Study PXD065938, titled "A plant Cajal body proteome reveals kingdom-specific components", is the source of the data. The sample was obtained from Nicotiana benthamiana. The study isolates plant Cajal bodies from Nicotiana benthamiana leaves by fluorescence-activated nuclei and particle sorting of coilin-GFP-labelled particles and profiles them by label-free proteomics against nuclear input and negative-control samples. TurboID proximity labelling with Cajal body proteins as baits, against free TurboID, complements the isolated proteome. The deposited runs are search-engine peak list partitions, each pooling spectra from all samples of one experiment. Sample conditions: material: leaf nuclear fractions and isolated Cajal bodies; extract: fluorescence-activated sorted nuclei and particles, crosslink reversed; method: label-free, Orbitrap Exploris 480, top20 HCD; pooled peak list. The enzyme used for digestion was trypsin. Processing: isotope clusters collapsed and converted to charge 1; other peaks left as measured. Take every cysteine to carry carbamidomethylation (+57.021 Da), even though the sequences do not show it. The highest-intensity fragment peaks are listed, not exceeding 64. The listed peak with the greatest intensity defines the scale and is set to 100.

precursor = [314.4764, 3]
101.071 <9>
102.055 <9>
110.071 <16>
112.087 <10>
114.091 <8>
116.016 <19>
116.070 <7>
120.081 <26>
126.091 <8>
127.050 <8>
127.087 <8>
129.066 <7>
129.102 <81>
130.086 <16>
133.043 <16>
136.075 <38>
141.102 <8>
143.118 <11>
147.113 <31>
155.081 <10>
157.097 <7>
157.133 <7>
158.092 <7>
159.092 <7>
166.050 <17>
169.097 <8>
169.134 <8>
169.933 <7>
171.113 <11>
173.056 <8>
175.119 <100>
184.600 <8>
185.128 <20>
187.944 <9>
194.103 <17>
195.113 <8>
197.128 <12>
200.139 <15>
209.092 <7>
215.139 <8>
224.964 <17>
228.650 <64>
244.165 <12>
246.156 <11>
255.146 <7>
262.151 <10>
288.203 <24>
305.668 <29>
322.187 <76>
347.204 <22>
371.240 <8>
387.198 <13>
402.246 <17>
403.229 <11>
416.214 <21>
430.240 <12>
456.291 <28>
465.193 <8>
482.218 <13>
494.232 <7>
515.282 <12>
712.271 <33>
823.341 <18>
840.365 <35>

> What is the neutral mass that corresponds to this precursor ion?
It comes to 940.407 Da, via (m/z − 1.00728) × 3.

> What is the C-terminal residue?
Arginine, written R.

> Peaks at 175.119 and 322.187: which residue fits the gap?
Taking the difference yields 147.068, in agreement with phenylalanine (F), residue mass 147.068.

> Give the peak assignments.
175.119 -> y1+ +R | 322.187 -> y2+ +F | 482.218 -> y3+ +C | 712.271 -> y5+ +DD | 840.365 -> y6+ +K | 158.092 -> y1-NH3+ | 465.193 -> y3-NH3+ | 823.341 -> y6-NH3+ | 112.087 -> R-NH3 immonium | 120.081 -> F immonium | 133.043 -> C(cam) immonium

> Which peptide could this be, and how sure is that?
#1 TKDDCFR (0.99)

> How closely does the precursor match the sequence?
Computed m/z 314.4764, giving +0.1 ppm error.